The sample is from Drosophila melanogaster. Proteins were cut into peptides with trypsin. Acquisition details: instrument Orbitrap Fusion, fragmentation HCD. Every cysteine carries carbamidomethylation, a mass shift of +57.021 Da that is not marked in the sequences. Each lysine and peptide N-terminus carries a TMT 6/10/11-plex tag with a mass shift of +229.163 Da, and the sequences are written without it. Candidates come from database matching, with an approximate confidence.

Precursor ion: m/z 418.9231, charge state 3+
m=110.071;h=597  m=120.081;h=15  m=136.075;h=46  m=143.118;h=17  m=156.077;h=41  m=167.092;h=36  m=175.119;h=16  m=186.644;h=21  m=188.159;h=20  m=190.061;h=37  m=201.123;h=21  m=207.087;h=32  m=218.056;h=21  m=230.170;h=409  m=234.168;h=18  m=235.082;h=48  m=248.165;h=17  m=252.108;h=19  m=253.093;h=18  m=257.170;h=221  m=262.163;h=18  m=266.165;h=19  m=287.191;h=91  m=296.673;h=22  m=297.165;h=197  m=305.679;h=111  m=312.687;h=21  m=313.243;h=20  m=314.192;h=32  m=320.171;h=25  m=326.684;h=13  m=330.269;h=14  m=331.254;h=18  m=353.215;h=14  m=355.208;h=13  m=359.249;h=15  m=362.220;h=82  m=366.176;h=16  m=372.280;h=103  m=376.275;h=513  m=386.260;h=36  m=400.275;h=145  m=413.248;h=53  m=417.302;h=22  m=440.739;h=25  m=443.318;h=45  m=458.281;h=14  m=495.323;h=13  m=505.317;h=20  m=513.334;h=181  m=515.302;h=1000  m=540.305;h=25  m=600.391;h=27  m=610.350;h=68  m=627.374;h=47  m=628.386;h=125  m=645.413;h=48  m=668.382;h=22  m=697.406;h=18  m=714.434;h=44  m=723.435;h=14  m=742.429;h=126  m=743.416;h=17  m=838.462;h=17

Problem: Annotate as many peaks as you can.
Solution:
376.275,y1
513.334,y2
257.170,y2²⁺
627.374,y3
314.192,y3²⁺
287.191,b1
400.275,b2
515.302,b3
628.386,b4
742.429,b5
359.249,y1-NH3
495.323,y2-H2O
610.350,y3-NH3
305.679,y3-NH3²⁺
723.435,y4-NH3
362.220,y4-NH3²⁺
838.462,y5-NH3
372.280,a2
600.391,a4
714.434,a5
413.248,parent-NH3³⁺
252.108,int NH
110.071,imm. H
230.170,cleaved tag

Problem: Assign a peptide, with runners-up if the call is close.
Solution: GIDINHK (0.99)